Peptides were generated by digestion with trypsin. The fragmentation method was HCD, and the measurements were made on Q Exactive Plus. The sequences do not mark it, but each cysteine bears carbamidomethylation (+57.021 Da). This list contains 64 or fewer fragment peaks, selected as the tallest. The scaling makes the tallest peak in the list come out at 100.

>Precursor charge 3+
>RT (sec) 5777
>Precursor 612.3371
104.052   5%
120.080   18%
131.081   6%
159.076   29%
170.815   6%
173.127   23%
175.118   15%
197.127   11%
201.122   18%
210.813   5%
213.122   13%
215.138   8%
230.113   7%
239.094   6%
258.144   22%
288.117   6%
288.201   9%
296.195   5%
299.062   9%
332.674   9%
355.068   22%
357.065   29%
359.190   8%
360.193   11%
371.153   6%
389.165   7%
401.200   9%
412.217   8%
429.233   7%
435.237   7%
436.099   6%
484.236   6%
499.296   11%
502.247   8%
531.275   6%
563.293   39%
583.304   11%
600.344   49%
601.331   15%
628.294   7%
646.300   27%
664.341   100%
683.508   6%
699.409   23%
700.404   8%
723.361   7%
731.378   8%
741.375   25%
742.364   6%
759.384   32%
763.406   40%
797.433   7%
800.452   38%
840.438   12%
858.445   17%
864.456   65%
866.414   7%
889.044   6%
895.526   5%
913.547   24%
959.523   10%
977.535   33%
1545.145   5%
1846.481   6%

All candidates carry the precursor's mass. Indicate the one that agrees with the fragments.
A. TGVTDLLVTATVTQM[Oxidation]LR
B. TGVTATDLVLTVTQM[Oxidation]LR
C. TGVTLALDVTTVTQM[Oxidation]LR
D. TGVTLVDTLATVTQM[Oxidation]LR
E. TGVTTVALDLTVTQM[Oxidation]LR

Option B: TGVTATDLVLTVTQM[Oxidation]LR. How many b and y ions match? 11 for A, 16 for B, 11 for C, 11 for D and 13 for E.

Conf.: very strong, 99%
Marked peaks:
- 104.05: imm(M)
- 131.08: a2
- 159.08: b2
- 173.13: internal-VT-CO
- 175.12: y1
- 197.13: internal-LT-H2O
- 201.12: internal-VT
- 215.14: internal-LT
- 230.11: internal-TQ
- 258.14: b3
- 288.12: internal-ATD
- 288.20: y2
- 332.67: y5++
- 359.19: b4
- 389.17: internal-TATD
- 401.20: internal-ATDL
- 412.22: b5-H2O
- 429.23: internal-TDLV
- 435.24: y3
- 499.30: y4-CH4SO
- 531.28: b6
- 563.29: y4
- 600.34: y5-CH4SO
- 628.29: b7-H2O
- 646.30: b7
- 664.34: y5
- 699.41: y6-CH4SO
- 741.38: b8-H2O
- 759.38: b8
- 763.41: y6
- 800.45: y7-CH4SO
- 840.44: b9-H2O
- 858.45: b9
- 864.46: y7
- 913.55: y8-CH4SO
- 959.52: y8-H2O
- 977.54: y8